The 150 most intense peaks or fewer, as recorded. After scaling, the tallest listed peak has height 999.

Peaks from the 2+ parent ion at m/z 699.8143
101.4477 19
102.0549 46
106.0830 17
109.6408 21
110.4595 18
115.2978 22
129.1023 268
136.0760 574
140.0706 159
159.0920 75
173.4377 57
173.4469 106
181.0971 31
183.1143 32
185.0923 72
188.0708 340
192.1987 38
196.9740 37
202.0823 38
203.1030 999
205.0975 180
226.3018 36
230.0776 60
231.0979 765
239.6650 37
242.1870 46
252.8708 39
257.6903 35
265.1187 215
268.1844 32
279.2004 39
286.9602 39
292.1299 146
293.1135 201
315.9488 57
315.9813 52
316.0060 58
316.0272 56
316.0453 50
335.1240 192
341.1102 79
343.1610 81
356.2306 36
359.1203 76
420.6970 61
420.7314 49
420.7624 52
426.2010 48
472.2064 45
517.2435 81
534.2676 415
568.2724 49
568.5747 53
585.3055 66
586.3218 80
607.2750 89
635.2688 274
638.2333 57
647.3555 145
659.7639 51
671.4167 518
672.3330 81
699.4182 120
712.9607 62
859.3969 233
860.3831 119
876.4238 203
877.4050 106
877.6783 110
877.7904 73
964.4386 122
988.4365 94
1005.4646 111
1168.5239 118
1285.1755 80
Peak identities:
102.0549  immonium E
136.0760  immonium Y
159.0920  immonium W
202.0823  internal-NS
203.1030  a2
205.0975  y1
230.0776  internal-DN
231.0979  b2
242.1870  internal-LK
265.1187  internal-EY-CO
292.1299  y2
293.1135  internal-EY
341.1102  internal-EDN-H2O
343.1610  internal-DNL
356.2306  internal-NLK
359.1203  internal-EDN
472.2064  internal-EDNL
517.2435  y4-NH3
534.2676  y4
638.2333  b5
647.3555  y5
859.3969  y7-NH3
876.4238  y7
988.4365  y8-NH3
1005.4646  y8
1168.5239  y9
Rank 1: TEYEDNLKNSW (0.99)
Elemental formula: C61H87N15O23
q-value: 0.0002
Source protein: Electron transfer flavoprotein-ubiquinone oxidoreductase, mitochondrial (ETFDH, Q16134)
Position in protein: 433-443
Species: Homo sapiens
Order taken from the database: T1-E2, K8-N9

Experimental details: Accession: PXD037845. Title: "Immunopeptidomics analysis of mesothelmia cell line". The sample derives from Homo sapiens. Digestion protocol: none (no protease). Spectra were acquired on Orbitrap Fusion.